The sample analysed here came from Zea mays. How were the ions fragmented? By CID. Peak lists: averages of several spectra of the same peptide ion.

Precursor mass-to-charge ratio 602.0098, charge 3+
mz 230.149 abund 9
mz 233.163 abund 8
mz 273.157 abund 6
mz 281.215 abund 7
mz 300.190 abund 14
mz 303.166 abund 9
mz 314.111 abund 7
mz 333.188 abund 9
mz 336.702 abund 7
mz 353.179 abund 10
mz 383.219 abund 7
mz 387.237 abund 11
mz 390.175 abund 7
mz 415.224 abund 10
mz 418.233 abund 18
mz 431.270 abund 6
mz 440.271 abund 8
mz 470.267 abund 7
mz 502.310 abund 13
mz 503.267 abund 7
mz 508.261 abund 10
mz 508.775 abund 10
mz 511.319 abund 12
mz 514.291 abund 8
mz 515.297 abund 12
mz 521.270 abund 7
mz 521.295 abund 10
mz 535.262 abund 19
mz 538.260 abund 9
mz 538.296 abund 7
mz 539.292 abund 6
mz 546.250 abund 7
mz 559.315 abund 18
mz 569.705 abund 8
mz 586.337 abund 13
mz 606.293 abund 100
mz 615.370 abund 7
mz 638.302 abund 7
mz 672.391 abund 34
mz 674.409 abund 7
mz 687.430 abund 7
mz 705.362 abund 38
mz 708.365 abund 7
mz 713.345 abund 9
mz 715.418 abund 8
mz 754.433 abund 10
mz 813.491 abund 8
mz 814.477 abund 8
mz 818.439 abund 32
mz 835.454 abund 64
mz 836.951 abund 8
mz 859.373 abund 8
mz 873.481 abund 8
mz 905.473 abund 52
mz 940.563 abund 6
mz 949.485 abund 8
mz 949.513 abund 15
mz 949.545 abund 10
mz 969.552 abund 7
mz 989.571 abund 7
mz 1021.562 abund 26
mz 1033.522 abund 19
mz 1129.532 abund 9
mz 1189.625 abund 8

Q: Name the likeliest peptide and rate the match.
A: IFAVLAGVQSLVAC[Carbamidomethyl]SLR 0.99

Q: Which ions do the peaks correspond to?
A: 233.163 a2; 300.190 SLV internal; 353.179 y6^2; 431.270 b4; 508.261 y9-H2O^2; 508.775 y9-NH3^2; 535.262 y4; 606.293 y5; 615.370 b6; 672.391 b7; 705.362 y6; 818.439 y7; 836.951 y16-H2O^2; 905.473 y8; 969.552 b10-NH3; 1033.522 y9; 1189.625 y11

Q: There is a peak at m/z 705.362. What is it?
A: m/z 705.362 is assigned as y6, that is, the last 6 residues (VACSLR), charge 1+.

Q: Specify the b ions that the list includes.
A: b4, b6 and b7.

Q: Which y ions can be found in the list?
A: y4, y5, y6, y7, y8, y9 and y11.